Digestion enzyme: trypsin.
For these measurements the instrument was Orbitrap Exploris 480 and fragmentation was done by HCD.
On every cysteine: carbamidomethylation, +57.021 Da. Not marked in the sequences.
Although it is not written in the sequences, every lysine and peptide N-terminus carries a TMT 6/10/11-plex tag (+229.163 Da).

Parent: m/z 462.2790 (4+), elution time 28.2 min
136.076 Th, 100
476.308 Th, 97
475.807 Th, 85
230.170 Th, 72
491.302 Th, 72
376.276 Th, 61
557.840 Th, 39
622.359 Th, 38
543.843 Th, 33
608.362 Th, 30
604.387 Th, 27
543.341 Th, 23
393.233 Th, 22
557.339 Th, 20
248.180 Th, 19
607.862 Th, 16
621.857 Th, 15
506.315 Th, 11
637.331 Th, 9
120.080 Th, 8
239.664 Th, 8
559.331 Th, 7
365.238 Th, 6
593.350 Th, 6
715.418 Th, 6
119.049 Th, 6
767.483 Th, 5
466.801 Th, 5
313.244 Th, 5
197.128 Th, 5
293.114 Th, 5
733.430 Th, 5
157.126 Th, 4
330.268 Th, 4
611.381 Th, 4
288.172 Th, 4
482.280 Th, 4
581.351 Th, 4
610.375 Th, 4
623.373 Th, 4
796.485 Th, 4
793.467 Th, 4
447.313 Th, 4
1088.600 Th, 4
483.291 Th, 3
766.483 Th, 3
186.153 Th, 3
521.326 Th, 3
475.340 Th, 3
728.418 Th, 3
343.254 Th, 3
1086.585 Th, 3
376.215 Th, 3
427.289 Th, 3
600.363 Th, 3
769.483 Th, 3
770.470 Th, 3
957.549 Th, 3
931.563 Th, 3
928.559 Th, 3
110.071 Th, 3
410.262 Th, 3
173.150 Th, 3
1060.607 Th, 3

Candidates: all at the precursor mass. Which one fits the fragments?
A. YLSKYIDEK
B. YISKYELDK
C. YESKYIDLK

B, i.e. YISKYELDK. A count of matched b and y ions gives 7 for A, 10 for B and 4 for C.

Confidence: secure, 99%
Peak identities:
136.076: immonium Y
230.170: tag ion
293.114: int YE
365.238: a1
376.276: y1
393.233: b1
466.801: b4-H2O^2+
475.807: b4^2+
476.308: b4^2+ M+1
491.302: y2
506.315: b2
521.326: int KY
557.339: b5^2+
593.350: b3
604.387: y3
608.362: int SKY
621.857: b6^2+
715.418: y4-H2O
733.430: y4